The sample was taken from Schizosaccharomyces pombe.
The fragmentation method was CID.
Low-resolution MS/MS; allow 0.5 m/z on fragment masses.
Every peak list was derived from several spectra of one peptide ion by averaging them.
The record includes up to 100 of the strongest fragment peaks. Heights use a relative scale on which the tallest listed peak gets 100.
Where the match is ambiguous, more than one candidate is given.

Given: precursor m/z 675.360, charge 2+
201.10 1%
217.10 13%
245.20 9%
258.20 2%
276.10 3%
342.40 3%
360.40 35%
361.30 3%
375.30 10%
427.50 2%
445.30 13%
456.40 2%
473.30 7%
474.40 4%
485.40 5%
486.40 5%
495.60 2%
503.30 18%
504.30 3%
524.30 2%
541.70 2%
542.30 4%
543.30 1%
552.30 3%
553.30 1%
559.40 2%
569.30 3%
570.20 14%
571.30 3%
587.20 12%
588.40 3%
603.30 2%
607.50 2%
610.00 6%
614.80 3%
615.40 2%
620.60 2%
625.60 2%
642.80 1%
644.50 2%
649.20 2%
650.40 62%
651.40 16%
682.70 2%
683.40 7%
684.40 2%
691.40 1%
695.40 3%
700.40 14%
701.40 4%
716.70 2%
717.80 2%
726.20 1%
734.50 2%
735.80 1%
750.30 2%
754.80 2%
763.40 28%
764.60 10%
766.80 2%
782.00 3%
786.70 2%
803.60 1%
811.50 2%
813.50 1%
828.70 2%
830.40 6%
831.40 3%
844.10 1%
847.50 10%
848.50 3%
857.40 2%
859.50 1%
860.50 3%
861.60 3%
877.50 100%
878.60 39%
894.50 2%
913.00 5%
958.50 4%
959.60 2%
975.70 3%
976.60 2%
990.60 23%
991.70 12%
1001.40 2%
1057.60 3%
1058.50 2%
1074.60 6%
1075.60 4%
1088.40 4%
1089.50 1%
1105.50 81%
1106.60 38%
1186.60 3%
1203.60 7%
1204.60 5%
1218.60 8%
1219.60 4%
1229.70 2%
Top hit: MLDINLFQVEK
Conf.: 0.99
Formula: C61H100N14O18S; Matched intensity: 79%; Cleavages seen: 10 of 10; Protein: Serine--tRNA ligase, cytoplasmic (SPAC29A4.15, O14018); Location: 1-11; Species: Schizosaccharomyces pombe
Ions assigned:
217.10	a(2)
245.20	b(2)
276.10	y(2)
375.30	y(3)
445.30	a(4)
473.30	b(4)
485.40	y(4)-H2O
503.30	y(4)
504.30	y(4) isotope
569.30	b(5)-H2O
570.20	b(5)-NH3
571.30	b(5)-NH3 isotope
587.20	b(5)
610.00	y(10)++
650.40	y(5)
651.40	y(5) isotope
683.40	b(6)-NH3
684.40	b(6)-NH3 isotope
700.40	b(6)
701.40	b(6) isotope
763.40	y(6)
764.60	y(6) isotope
830.40	b(7)-NH3
831.40	b(7)-NH3 isotope
847.50	b(7)
848.50	b(7) isotope
860.50	y(7)-NH3
877.50	y(7)
878.60	y(7) isotope
958.50	b(8)-NH3
959.60	b(8)-NH3 isotope
990.60	y(8)
991.70	y(8) isotope
1057.60	b(9)-NH3
1058.50	b(9)-NH3 isotope
1074.60	b(9)
1075.60	b(9) isotope
1105.50	y(9)
1106.60	y(9) isotope
1186.60	b(10)-NH3
1203.60	b(10)
1204.60	b(10) isotope